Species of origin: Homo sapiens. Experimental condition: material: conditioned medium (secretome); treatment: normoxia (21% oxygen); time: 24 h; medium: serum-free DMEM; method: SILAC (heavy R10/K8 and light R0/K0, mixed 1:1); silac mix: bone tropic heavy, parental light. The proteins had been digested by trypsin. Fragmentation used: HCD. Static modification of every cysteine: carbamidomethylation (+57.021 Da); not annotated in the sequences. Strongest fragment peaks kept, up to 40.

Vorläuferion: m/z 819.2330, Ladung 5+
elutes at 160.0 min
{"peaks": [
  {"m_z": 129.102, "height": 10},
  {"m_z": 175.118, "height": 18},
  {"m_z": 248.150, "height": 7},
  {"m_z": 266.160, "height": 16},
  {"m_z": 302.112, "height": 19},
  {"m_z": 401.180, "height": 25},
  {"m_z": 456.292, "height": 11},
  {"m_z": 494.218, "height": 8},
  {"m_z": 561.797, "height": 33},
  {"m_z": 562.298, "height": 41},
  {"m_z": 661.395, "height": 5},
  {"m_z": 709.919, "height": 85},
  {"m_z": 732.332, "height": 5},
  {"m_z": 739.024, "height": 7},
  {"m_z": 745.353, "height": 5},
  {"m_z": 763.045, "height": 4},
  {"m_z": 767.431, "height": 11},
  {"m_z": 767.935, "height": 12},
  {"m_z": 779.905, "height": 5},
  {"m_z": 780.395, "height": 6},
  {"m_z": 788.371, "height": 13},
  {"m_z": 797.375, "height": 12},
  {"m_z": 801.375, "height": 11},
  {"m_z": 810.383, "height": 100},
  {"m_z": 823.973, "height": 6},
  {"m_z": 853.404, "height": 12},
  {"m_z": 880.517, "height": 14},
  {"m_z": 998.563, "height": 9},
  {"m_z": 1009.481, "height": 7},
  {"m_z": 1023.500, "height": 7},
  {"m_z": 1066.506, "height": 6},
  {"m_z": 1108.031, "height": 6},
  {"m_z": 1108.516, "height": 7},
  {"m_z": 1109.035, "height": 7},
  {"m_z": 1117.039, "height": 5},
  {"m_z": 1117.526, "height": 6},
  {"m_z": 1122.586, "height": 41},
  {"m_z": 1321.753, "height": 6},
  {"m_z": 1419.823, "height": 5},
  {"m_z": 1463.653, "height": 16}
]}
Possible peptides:
1. HKPWLEPTYHGIVTENDNTVLLDPPLIALDKDAPLR as its M+1 isotope (low)
2. HKPWLEPTYHGIVTENDN(+0.98)TVLLDPPLIALDKDAPLR (very low)
3. HKPWLEPTYHGIVTEN(+0.98)DNTVLLDPPLIALDKDAPLR (very low)
Taxon: Homo sapiens | Neutral mass: 4091.129 Da (M+1 peak)
Fragment annotation (best match): y1+ = 175.118 | y4+ = 456.292 | y9+ = 998.563 | y12++ = 661.395 | y13++ = 709.919 | y14++ = 767.431 | y15++ = 823.973 | y16++ = 880.517 | b2+ = 266.160 | b13++ = 779.905 | b17++ = 1009.481 | b18++ = 1066.506 | b19++ = 1117.039 | b2-H2O+ = 248.150 | b19-H2O++ = 1108.031 | b19-NH3++ = 1108.516 | y14++ isotope = 767.935